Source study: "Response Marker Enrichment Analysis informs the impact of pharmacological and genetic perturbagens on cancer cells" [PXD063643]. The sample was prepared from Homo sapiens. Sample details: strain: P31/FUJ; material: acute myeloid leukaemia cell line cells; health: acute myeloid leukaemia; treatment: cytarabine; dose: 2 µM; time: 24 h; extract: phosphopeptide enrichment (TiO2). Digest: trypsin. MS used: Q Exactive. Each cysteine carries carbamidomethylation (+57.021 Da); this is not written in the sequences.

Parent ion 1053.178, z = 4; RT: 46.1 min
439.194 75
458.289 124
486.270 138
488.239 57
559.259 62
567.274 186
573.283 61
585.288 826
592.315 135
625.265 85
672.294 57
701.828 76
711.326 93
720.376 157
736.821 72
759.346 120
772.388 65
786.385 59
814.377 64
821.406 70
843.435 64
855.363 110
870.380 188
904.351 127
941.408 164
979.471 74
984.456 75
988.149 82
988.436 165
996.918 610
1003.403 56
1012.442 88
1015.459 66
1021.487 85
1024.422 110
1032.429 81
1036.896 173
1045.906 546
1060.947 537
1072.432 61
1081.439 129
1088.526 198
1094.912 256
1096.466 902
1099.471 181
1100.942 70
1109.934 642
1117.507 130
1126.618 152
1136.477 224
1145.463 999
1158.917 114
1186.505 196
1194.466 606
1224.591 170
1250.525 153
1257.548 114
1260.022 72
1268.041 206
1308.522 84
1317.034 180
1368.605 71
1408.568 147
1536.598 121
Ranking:
1) FSPFLQTAEDNTQDEVAGAPADHHGPS(ph)DEEQGS(ph)PPEDK [90%]
Molecular formula: C171H251N47O74P2 | Calculated mass: 4208.6798 Da | Backbone bonds with an ion: 10 of 37 | Source protein: Ras-responsive element-binding protein 1 (RREB1, Q92766) | Species: Homo sapiens | Neutral mass: 4208.683 Da
Fragment assignments: 486.270: internal-PFLQ | 488.239: y_4 | 567.274: y_5-H2O | 585.288: y_5 | 592.315: b_5 | 711.326: y_7-H3PO4 | 720.376: b_6 | 821.406: b_7 | 904.351: y_16-H3PO4 2+ | 1021.487: b_9 | 1045.906: y_19-H3PO4 2+ | 1081.439: y_20-H3PO4 2+ | 1094.912: y_19 2+ | 1109.934: y_21-H3PO4 2+ | 1145.463: y_22-H3PO4 2+ | 1158.917: y_21 2+ | 1194.466: y_22 2+ | 1308.522: y_24 2+ | 1317.034: y_25-H3PO4 2+